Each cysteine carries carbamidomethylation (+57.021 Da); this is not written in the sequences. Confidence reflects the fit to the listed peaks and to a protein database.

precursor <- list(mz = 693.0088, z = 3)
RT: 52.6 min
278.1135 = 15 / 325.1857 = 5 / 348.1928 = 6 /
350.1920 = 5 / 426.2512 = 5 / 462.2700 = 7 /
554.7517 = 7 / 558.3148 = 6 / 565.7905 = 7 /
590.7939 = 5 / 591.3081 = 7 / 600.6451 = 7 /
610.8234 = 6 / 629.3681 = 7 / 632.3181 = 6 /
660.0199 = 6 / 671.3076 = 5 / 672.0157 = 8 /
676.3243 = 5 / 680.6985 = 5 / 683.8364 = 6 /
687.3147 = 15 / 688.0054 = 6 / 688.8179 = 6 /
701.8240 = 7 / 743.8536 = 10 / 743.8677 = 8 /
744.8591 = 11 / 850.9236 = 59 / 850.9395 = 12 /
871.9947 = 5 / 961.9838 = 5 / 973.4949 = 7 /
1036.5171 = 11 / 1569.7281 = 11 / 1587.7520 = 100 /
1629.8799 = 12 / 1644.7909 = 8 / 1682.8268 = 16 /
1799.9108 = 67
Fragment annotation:
* 348.1928 = y3 +NSK
* 687.3147 = y11^2+
* 743.8536 = y12^2+ +I
* 1587.7520 = y13 +T
* 850.9236 = y14^2+ +I
* 1799.9108 = y15 +V
* 278.1135 = b3 +GGY
* 591.3081 = b6 +VIT
* 1569.7281 = y13-H2O
* 1682.8268 = y14-H2O
* 676.3243 = b12-NH3^2+
Top hit: GGYVITIEDYEKDVFNSK [0.90]
Formula: C94H141N21O32 | Calculated monoisotopic mass: 2076.0052 Da | Intensity explained: 61% | Bonds covered: 6 of 17 | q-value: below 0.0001 | Precursor neutral mass: 2076.005 Da

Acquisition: The sample under study is from Chryseobacterium nematophagum. Sample details: material: culture supernatant (secreted proteins); genotype: wild type; time: overnight culture; extract: TCA precipitation. The peptides result from digestion with trypsin. The peptides were measured on timsTOF HT.